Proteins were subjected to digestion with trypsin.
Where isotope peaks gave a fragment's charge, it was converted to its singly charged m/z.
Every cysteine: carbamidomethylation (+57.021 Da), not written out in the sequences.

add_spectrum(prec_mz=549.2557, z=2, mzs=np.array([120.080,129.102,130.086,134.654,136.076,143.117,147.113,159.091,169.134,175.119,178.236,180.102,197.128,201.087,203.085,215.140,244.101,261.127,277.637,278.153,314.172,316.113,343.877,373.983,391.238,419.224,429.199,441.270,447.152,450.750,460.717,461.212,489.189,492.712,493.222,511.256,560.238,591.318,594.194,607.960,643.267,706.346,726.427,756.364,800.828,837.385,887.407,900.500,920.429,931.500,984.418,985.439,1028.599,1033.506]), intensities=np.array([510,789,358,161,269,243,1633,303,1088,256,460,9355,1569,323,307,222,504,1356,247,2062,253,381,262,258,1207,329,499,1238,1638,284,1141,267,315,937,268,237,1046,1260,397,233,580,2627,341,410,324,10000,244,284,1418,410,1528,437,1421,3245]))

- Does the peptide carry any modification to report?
  Yes - oxidation on M2.

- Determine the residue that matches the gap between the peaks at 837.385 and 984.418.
  The separation is 147.033, consistent with methionine (M) with oxidation at residue mass 147.035.

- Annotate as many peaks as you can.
  y1 147.113; y2 278.153; y3 391.238; y5 591.318; y6 706.346; y7 837.385; y8 984.418; y8++ 492.712; b2 261.127; y1-H2O 129.102; y1-NH3 130.086; y8-CH4SO++ 460.717; b2-CH4SO 197.128; b4-H2O 489.189; b7-CH4SO 756.364; b8-CH4SO 887.407; internal-AE 201.087; internal-AEI 314.172; internal-DAE 316.113; internal-DAEI 429.199; internal-MDAE 447.152

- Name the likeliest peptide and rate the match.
  LM(ox)MDAEIMK, probability 99%

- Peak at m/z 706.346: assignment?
  The identity of the m/z 706.346 peak is y6: the last 6 residues (DAEIMK), charge 1+.

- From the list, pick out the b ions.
  b2.

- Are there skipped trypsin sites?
  No.